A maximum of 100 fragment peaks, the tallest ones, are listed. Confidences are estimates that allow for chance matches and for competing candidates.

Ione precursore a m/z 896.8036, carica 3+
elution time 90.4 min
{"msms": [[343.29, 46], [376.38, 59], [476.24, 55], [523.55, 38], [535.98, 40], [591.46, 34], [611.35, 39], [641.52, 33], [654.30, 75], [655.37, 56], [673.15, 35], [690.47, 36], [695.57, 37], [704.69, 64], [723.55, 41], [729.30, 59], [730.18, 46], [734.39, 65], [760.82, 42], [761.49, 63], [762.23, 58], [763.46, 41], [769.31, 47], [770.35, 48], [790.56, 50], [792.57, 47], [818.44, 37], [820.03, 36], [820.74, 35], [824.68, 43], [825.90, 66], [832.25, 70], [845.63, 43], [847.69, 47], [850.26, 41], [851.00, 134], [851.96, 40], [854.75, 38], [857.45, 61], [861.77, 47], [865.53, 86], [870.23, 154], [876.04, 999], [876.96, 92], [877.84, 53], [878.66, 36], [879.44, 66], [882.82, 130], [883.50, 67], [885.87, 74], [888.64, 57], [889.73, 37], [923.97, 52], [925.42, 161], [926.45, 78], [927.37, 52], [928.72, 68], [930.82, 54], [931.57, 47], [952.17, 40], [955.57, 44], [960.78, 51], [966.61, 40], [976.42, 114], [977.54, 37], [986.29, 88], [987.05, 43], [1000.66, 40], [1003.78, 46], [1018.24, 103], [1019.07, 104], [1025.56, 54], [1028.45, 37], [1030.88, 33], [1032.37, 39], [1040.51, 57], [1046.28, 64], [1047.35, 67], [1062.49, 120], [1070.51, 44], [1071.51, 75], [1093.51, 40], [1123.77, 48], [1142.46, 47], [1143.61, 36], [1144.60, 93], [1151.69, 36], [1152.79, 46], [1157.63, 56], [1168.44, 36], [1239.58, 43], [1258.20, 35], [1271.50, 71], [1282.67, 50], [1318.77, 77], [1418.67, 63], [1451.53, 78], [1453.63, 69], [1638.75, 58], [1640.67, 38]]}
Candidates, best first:
- (tmt)-M(ox)K(tmt)EALSSWLQDGVDGFQFR (prob. 0.99)
Organism: Mus musculus | Observed mass: 2687.389 Da | Order not fixed by the main ion series: M1-L9, G12-V13, G15-R19
Assigned peaks: {"654.30": "y5", "769.31": "y6", "882.82": "b11++", "925.42": "y8", "926.45": "y8 13C", "1018.24": "b14++", "1040.51": "y9", "1168.44": "y10"}

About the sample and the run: The sample originates from Mus musculus. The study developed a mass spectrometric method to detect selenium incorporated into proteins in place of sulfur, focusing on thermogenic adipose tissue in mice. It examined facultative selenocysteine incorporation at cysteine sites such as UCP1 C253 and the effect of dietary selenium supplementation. Protease used: trypsin. Measured on LTQ Orbitrap Velos (CID). Fragments were measured at unit resolution, so match them within 0.5 m/z.